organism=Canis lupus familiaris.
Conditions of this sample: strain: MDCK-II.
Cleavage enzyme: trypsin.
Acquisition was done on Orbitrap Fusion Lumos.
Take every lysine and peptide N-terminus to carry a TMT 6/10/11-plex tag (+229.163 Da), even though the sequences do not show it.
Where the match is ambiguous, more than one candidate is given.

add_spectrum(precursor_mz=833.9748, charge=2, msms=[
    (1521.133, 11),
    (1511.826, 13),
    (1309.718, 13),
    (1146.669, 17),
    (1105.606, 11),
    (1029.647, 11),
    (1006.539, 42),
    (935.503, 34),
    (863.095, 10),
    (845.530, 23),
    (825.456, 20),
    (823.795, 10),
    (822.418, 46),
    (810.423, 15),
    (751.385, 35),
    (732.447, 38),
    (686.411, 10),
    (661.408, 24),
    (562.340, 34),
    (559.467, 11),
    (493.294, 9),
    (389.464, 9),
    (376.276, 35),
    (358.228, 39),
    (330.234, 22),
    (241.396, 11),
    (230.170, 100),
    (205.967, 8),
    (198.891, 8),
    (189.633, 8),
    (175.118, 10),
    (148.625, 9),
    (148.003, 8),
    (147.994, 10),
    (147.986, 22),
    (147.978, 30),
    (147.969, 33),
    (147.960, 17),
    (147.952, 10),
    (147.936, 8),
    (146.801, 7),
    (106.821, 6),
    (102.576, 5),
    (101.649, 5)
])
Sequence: QYTEAIAVGEK
Est. probability: 99%
PTMs: only the fixed ones
Bonds covered: 8 of 10
Stretches of unproven order: T3-E4, G9-E10
Fragment ions: tag ion 230.170; a1+ 330.234; b1+ 358.228; y1+ 376.276; a2+ 493.294; y3+ 562.340; y4+ 661.408; y5+ 732.447; b4+ 751.385; b5+ 822.418; parent-NH3++ 825.456; y6+ 845.530; b6+ 935.503; b7+ 1006.539; b8+ 1105.606; y9+ 1146.669; y10+ 1309.718